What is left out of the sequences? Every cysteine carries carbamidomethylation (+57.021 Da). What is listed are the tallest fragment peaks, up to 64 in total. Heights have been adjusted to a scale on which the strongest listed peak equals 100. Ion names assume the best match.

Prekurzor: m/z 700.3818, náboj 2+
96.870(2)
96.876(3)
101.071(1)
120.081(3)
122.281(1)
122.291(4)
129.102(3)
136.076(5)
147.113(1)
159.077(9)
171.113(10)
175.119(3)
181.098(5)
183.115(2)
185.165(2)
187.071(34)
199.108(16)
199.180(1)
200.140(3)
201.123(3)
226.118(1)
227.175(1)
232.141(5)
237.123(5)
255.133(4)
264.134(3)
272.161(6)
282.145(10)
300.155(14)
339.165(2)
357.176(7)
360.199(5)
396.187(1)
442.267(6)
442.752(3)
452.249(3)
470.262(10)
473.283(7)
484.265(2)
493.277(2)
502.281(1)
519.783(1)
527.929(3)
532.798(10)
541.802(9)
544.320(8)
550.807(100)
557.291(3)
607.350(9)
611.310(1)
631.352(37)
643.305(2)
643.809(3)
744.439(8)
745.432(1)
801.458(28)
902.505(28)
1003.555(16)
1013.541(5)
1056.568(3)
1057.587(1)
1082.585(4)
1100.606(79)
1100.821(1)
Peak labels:
y1	175.119
y2	232.141
y3	360.199
y4	473.283
y5	544.320
y6	631.352
y7	744.439
y8	801.458
y9	902.505
y10	1003.555
y10 2+	502.281
y11	1100.606
y11 2+	550.807
y12 2+	607.350
b2	187.071
b3	300.155
y9-H2O 2+	442.752
y10-H2O 2+	493.277
y11-H2O 2+	541.802
b3-H2O	282.145
a2	159.077
a3	272.161
int. GI	171.113
int. PT-H2O	181.098
int. IS-H2O	183.115
int. PT	199.108
int. IS	201.123
int. PTTG	357.176
int. PTTGI	470.262
int. PTTGIS	557.291
immonium Q	101.071
Proposed sequence: DALPTTGISALQGR
How sure: almost certain, 99%
Mods: none
Backbone bonds with an ion: 12 of 13
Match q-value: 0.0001
Order not fixed by the main ion series: D1-A2

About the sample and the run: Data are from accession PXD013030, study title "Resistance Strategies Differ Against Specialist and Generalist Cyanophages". Recorded for this sample: organism: Synechococcus; treatment: cyanophage infection. Protein digestion was performed with trypsin. Measured on Q Exactive (HCD).